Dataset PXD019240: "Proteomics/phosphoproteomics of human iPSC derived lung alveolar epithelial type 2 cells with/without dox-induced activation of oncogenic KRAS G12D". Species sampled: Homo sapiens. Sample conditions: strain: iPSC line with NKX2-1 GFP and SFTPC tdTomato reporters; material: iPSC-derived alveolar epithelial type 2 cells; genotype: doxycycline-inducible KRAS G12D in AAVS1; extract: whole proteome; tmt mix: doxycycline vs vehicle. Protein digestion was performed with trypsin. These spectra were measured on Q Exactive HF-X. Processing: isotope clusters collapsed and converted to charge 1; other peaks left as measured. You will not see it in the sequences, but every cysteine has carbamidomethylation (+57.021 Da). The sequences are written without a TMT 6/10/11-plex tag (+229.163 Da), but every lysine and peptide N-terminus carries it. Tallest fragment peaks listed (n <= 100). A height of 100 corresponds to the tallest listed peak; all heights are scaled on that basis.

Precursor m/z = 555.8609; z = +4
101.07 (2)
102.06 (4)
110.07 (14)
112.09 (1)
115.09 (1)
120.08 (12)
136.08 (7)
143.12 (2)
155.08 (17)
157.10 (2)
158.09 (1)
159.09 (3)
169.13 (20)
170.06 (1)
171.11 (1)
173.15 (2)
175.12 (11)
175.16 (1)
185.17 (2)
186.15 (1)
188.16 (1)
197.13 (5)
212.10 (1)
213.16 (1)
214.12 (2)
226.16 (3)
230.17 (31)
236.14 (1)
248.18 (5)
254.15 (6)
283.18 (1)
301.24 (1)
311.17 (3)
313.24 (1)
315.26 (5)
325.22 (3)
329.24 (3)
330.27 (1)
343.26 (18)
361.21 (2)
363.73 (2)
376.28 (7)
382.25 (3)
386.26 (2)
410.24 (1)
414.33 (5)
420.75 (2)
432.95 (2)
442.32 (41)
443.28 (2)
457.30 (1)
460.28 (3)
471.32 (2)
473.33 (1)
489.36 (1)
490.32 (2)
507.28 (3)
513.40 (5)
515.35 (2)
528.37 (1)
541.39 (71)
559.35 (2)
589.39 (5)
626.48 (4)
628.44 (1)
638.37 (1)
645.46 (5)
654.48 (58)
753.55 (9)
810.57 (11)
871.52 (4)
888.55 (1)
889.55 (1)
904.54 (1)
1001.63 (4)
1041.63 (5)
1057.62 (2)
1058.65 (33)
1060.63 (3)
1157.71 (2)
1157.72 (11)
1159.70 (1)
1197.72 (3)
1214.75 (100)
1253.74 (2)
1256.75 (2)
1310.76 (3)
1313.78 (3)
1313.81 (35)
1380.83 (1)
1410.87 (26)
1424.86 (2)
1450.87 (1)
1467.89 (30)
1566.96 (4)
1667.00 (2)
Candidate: LVVLVGPVGVGLNELKR (99%)
Modifications: only the fixed ones
Precursor mass error: +0.4 ppm
Explained intensity: 82%
Bonds covered: 14 of 16
Source protein: MAGUK p55 subfamily member 7 (MPP7, Q5T2T1)
Location: 370-386
Precursor neutral mass: 2219.414 Da
Order not shown by the fragments: N13-E14, L15-K16
Marked peaks: 175.12 y_1+ +R | 645.46 y_3+ +LK | 888.55 y_5+ +NE | 1001.63 y_6+ +L | 1058.65 y_7+ +G | 1157.72 y_8+ +V | 1214.75 y_9+ +G | 1313.81 y_10+ +V | 1410.87 y_11+ +P | 1467.89 y_12+ +G | 1566.96 y_13+ +V | 343.26 b_1+ +L | 442.32 b_2+ +V | 541.39 b_3+ +V | 654.48 b_4+ +L | 753.55 b_5+ +V | 810.57 b_6+ +G | 158.09 y_1-NH3+ | 515.35 y_2-NH3+ | 628.44 y_3-NH3+ | 871.52 y_5-NH3+ | 1041.63 y_7-NH3+ | 1197.72 y_9-NH3+ | 1450.87 y_12-NH3+ | 315.26 a_1+ | 414.33 a_2+ | 513.40 a_3+ | 626.48 a_4+ | 143.12 int. GL-CO | 155.08 int. GP | 157.10 int. VG | 169.13 int. PV-CO | 171.11 int. GL | 185.17 int. VL-CO | 197.13 int. PV | 213.16 int. VL | 214.12 int. GVG | 254.15 int. VGP | 311.17 int. GPVG | 410.24 int. PVGVG | 102.06 immonium E | 112.09 immonium R-NH3 | 230.17 whole tag